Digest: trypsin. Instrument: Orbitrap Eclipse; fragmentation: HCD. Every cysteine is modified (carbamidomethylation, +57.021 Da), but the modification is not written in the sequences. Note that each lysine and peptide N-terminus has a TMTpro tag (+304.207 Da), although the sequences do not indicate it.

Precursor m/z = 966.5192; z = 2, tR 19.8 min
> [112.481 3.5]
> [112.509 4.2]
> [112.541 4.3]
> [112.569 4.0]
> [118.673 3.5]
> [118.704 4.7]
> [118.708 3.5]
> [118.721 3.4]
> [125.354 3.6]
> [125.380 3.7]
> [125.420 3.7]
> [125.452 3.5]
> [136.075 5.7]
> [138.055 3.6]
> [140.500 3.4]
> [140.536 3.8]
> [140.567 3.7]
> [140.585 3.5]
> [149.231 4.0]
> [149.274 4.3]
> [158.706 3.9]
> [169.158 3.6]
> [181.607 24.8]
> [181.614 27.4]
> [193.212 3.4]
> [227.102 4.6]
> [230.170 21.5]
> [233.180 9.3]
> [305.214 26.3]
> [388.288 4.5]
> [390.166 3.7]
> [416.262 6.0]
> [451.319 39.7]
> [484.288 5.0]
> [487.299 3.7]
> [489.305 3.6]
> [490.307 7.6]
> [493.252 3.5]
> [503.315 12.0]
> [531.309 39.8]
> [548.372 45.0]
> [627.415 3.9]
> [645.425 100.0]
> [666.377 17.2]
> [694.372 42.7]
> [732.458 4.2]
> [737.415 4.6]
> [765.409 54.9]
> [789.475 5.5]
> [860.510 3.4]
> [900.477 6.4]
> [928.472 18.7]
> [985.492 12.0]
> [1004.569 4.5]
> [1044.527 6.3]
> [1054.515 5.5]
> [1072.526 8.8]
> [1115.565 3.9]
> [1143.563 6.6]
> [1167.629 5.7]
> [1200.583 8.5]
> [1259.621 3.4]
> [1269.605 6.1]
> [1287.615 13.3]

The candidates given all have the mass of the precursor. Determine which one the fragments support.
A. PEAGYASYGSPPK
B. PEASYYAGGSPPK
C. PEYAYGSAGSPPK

Option C. Matched b and y ions stand at 9 for A, 9 for B and 17 for C.

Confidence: confident, 99%
Peak assignments:
  645.43 y3
  765.41 b4
  548.37 y2
  694.37 b3
  531.31 b2
  451.32 y1
  305.21 intact tag
  928.47 b5
  666.38 a3
  1287.62 b10
  503.32 a2
  985.49 b6
  1072.53 b7
  1200.58 b9
  1143.56 b8
  900.48 a5
  1044.53 a7
  1269.61 b10-H2O
  136.08 immonium Y
  1167.63 y9
  789.48 y5
  1054.52 b7-H2O
  737.42 a4
  1004.57 y8
  732.46 y4
  627.42 y3-H2O
  1115.57 a8
  1259.62 a10
  860.51 y6